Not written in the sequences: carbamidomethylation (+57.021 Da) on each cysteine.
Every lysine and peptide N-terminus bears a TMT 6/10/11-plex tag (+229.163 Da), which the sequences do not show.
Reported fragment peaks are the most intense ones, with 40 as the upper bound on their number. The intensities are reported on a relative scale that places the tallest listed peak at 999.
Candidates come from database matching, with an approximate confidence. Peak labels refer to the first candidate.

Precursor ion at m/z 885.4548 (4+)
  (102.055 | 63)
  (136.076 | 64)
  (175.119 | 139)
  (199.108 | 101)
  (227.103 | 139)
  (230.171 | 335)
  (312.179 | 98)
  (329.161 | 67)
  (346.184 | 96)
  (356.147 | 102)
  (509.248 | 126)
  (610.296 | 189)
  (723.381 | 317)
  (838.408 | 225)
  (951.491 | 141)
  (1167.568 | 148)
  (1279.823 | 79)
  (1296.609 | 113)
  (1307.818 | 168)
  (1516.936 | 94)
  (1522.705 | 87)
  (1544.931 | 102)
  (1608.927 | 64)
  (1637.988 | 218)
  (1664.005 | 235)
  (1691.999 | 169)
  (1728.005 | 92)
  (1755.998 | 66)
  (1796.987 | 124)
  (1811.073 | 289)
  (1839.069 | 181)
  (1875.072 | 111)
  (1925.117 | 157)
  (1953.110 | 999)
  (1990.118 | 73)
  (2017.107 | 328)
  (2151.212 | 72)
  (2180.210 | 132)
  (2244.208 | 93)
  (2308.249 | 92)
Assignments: 102.06 = Imm-E, 136.08 = Imm-Y, 175.12 = y1, 230.17 = intact tag, 329.16 = y3-NH3, 346.18 = y3, 356.15 = int(PEE), 509.25 = y4, 610.30 = y5, 723.38 = y6, 838.41 = y7, 951.49 = y8, 1167.57 = y10, 1279.82 = a5, 1296.61 = y11, 1307.82 = b5, 1522.71 = y13, 1544.93 = b8-CH4SO, 1608.93 = b8, 1692.00 = b9-CH4SO, 1728.01 = a9, 1756.00 = b9, 1839.07 = b10-CH4SO, 1953.11 = b11-CH4SO, 2017.11 = b11, 2308.25 = b14-CH4SO
Ranking:
#1 MMTKKPGM(+15.99)FFNPEESELDLTYGNR (prob. 60%)
#2 MM(+15.99)TKKPGMFFNPEESELDLTYGNR (prob. 30%)
#3 M(+15.99)MTKKPGMFFNPEESELDLTYGNR (prob. 5%)
Protein match: Glucose-6-phosphate 1-dehydrogenase (G6PD, P11413)
Location: 404-427
Protein's organism: Homo sapiens

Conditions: The sample was sourced from Homo sapiens. Sample details: strain: iPSC line with NKX2-1 GFP and SFTPC tdTomato reporters; material: iPSC-derived alveolar epithelial type 2 cells; genotype: doxycycline-inducible KRAS G12D in AAVS1; extract: whole proteome; tmt mix: doxycycline vs vehicle. Enzymatic digestion was performed using trypsin. Note that the instrument was Q Exactive HF-X. The peak lists were processed by MaxQuant, which moves fragments of known charge to their 1+ m/z.